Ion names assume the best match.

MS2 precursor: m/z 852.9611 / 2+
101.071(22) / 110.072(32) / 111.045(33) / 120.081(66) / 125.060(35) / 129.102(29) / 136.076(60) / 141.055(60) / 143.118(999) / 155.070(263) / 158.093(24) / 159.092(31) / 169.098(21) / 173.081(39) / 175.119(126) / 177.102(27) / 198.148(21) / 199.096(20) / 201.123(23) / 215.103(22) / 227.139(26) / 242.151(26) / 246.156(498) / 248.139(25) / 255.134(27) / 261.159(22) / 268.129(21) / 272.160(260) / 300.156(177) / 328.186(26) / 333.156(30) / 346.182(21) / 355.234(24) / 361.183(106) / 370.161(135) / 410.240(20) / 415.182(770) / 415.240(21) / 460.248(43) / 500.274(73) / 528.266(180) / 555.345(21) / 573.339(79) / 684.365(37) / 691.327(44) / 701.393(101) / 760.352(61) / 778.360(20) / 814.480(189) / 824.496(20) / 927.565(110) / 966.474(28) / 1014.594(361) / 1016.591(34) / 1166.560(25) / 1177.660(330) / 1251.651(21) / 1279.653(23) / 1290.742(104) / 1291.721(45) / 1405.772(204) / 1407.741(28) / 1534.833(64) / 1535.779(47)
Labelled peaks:
143.118	a1
415.182	b3
246.156	y2
1014.594	y9
1177.660	y10
272.160	a2
1405.772	y12
814.480	y7
528.266	b4
300.156	b2
175.119	y1
927.565	y8
361.183	y3
1290.742	y11
701.393	y6
573.339	y5
500.274	a4
760.352	b6-H2O
136.076	imm. Y
691.327	b5
460.248	y4
684.365	y6-NH3
328.186	int(LVD)
242.151	int(LQ)
355.234	int(LLQ)
158.093	y1-NH3
201.123	int(SL)
101.071	imm. Q
215.103	int(VD)
778.360	b6
Suggested sequence: [Carbamidomethyl]-LEDLYSLLQLVDAR
Estimated probability: 0.70
Not ruled out: anything else (prob. 0.30)
Observed mass: 1703.908 Da

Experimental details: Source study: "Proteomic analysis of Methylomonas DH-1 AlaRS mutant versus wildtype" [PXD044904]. Taxonomy: Methylomonas sp. Recorded for this sample: strain: DH-1; material: cells; medium: nitrate mineral salts medium with 20% methane. Cleavage enzyme: trypsin. The fragmentation method was HCD, and the measurements were made on Q Exactive Plus.